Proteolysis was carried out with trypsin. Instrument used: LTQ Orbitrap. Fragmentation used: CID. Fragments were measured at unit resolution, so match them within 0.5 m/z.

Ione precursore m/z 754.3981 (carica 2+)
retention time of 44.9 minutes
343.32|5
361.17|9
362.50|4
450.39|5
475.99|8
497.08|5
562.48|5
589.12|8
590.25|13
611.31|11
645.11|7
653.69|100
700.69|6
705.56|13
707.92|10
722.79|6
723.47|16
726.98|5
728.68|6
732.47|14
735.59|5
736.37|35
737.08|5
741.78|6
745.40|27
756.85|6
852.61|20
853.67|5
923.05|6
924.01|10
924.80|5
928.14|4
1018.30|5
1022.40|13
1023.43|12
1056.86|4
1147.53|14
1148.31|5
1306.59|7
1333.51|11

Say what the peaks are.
{"361.17": "y3 +GER", "475.99": "y4 +D", "705.56": "y6 +TK", "852.61": "y7 +F", "1022.40": "y9 +VA", "653.69": "y12^2 +PSV", "1147.53": "b11", "1333.51": "b13 +GE", "745.40": "parent-18^2", "853.67": "y7+i"}

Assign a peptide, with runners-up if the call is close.
TTPSVVAFTKDGER
Probability correct: 0.90
Alternative assignments: nothing close